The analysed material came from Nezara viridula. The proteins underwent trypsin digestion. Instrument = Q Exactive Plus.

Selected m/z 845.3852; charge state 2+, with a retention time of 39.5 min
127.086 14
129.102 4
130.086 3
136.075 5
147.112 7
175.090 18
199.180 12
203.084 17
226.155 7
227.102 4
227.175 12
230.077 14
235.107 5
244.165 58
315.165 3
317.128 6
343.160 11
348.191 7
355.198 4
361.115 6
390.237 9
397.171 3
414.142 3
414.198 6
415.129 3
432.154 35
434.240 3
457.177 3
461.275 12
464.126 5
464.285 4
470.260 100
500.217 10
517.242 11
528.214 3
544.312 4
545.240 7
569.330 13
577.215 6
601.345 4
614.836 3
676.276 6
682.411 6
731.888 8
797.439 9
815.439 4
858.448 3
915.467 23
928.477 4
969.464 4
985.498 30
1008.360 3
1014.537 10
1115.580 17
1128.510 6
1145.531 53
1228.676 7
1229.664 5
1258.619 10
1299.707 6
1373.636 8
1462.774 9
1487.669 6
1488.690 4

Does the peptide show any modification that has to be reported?
Modified: yes (carbamidomethylation on C6).

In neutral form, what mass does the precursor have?
Computed: 1688.756 Da. Method: (m/z − 1.00728) × 2.

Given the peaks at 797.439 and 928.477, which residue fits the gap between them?
Observed 131.038, residue mass 131.040, matched to methionine (M).

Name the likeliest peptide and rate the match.
1. AMNDIC(+57.02)GMDLVPEPK	confident

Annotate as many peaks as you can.
129.102 is y1-H2O, 130.086 is y1-NH3, 147.112 is y1, 175.090 is a2, 203.084 is b2, 226.155 is y2-H2O, 227.102 is int(PE), 230.077 is int(ND), 244.165 is y2, 317.128 is b3, 343.160 is int(NDI), 355.198 is y3-H2O, 361.115 is int(MND), 414.142 is b4-H2O, 415.129 is b4-NH3, 432.154 is b4, 464.126 is int(C(+57.02)GMD), 470.260 is y4, 517.242 is a5, 528.214 is b5-NH3, 545.240 is b5, 569.330 is y5, 682.411 is y6, 797.439 is y7, 928.477 is y8, 985.498 is y9, 1008.360 is b9, 1128.510 is y10-NH3, 1145.531 is y10, 1258.619 is y11, 1373.636 is y12, 1487.669 is y13

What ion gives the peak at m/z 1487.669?
The identity of the m/z 1487.669 peak is y13: the last 13 residues (NDICGMDLVPEPK), charge 1+.

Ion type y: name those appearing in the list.
y1, y2, y4, y5, y6, y7, y8, y9, y10, y11, y12 and y13.

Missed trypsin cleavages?
No site was missed.

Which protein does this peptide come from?
Cytochrome c oxidase subunit 5A, mitochondrial (NEZAVI_LOCUS4396, A0A9P0GZU0), residues 60 to 74.